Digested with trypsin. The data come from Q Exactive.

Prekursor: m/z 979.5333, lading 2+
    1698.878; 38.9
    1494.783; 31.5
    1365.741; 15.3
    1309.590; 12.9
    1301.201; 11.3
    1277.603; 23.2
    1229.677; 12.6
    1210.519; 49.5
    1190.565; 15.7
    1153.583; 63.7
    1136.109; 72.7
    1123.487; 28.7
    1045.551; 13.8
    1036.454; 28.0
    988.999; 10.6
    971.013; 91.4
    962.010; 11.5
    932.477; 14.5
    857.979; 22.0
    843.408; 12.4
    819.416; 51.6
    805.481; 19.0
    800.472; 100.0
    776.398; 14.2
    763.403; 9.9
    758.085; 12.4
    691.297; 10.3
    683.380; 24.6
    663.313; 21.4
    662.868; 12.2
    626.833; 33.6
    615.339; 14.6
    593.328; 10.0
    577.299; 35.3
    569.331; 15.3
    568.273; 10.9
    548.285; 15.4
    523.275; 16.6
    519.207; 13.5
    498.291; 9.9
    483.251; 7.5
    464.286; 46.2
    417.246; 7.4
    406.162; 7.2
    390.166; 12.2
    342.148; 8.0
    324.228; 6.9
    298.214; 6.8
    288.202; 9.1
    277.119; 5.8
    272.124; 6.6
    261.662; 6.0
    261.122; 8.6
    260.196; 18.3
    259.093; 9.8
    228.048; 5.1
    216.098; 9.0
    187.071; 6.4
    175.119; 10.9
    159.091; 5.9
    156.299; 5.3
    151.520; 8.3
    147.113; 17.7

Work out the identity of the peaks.
- 147.113: y1
- 260.196: y2
- 464.286: y4
- 593.328: y5
- 805.481: y7
- 800.472: y14²⁺
- 857.979: y15²⁺
- 1153.583: b10
- 577.299: b10²⁺
- 626.833: b11²⁺
- 1365.741: b12
- 683.380: b12²⁺
- 1494.783: b13
- 776.398: b14²⁺
- 1698.878: b15
- 216.098: a2
- 971.013: prec-NH3²⁺
- 187.071: internal-EG
- 324.228: internal-PLL

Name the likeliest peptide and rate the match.
NEDSRPLLLDVLEGFLK
Chance of being right: 99%

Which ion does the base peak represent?
The peak at m/z 800.472 is y14²⁺: the last 14 residues (SRPLLLDVLEGFLK), charge 2+.